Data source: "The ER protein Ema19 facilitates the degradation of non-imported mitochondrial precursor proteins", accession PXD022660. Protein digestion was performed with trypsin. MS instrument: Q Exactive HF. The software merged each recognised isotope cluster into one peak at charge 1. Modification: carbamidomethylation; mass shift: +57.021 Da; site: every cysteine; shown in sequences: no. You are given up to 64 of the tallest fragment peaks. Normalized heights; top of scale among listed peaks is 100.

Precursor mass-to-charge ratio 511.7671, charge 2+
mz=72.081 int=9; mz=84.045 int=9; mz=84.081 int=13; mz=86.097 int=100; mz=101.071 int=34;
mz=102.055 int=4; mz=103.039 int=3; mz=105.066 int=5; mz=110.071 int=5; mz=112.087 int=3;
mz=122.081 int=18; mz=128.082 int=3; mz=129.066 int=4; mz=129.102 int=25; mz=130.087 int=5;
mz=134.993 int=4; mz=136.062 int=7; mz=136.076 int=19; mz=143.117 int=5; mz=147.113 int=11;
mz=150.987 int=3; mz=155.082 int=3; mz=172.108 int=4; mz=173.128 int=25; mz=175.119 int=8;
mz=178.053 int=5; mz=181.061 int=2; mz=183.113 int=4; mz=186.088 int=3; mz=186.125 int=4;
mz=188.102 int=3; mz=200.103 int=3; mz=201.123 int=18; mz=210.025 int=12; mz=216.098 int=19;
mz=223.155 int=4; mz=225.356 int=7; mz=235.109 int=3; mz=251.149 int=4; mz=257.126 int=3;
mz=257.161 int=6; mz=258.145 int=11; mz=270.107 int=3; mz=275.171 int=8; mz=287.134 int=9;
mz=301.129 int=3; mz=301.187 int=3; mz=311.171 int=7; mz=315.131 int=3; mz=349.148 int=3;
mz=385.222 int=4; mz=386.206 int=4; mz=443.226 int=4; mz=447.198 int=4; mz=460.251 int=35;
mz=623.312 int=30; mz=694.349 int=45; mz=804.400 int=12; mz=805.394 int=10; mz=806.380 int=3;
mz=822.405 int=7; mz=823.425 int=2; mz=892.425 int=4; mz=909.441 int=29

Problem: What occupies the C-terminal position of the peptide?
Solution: Lysine (K)

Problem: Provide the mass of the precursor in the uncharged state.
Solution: With 1.00728 as the proton mass, (m/z − 1.00728) × 2 = 1021.520 Da.

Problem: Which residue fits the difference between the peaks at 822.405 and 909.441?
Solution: Between the peaks lies a gap of 87.036, matching serine (S), for which the residue mass is 87.032.

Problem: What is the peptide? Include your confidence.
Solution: ISQAYGQQK 0.99

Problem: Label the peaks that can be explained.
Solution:
Q-NH3 immonium 84.045
K-NH3 immonium 84.081
L/I immonium 86.097
Q immonium 101.071
y1-H2O 129.102
y1-NH3 130.087
Y immonium 136.076
y1 147.113
int(QA-CO) 172.108
a2 173.128
b2-H2O 183.113
int(GQ) 186.088
int(SQ-CO) 188.102
int(QA) 200.103
b2 201.123
int(SQ) 216.098
int(AY) 235.109
int(QQ) 257.126
y2-H2O 257.161
y2-NH3 258.145
y2 275.171
int(SQA) 287.134
a3 301.187
b3-H2O 311.171
int(YGQ) 349.148
y3-H2O 385.222
y3-NH3 386.206
y4-NH3 443.226
y4 460.251
y5 623.312
y6 694.349
y7 822.405
y8 909.441

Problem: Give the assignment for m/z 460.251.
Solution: The ion at m/z 460.251 is y4, corresponding to the last 4 residues (GQQK), charge 1+.

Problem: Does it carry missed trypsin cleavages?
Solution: Missed sites: 0.

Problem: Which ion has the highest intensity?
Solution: The peak at m/z 86.097 is the ion L/I immonium, which here means the immonium ion of leucine or isoleucine.

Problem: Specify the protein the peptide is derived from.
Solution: tRNA pseudouridine synthase 1 (PUS1, Q12211, Saccharomyces cerevisiae), residues 381 to 389.